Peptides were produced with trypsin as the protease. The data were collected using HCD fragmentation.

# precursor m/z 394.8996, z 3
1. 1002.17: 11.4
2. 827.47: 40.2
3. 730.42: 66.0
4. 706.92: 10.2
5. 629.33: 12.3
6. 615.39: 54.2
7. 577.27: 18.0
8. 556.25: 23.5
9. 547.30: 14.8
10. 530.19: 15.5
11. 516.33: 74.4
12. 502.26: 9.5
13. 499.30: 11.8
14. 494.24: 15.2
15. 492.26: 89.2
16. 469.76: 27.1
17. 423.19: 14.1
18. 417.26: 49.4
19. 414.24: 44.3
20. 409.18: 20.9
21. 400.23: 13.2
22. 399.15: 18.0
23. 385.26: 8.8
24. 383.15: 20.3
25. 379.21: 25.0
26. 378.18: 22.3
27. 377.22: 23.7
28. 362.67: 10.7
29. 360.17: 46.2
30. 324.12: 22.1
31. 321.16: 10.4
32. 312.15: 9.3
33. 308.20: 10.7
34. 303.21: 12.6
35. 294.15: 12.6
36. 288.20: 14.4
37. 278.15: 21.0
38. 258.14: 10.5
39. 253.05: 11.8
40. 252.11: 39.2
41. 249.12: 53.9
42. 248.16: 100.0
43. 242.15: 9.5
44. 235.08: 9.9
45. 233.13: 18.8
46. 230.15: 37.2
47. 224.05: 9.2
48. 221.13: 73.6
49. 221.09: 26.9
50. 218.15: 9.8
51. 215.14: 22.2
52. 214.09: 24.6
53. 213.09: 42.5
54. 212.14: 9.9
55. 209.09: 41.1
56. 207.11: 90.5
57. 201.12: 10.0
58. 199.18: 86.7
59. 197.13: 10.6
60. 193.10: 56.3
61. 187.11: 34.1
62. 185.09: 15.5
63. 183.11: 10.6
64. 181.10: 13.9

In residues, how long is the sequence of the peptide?
10 residues long.

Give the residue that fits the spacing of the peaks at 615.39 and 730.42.
Peak-to-peak difference 115.03; matches aspartate (D), residue mass 115.03.

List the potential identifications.
LIEPDVVNKR
How sure: 99%

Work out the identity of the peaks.
303.21 [y2], 417.26 [y3], 516.33 [y4], 615.39 [y5], 308.20 [y5^2], 730.42 [y6], 827.47 [y7], 414.24 [y7^2], 400.23 [y3-NH3], 499.30 [y4-NH3], 469.76 [y8-H2O^2], 199.18 [a2], 312.15 [internal-PDV]

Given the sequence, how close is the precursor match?
Compared with the calculated m/z (394.8996), the error amounts to +0.1 ppm.

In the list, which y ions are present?
y2, y3, y4, y5, y6 and y7.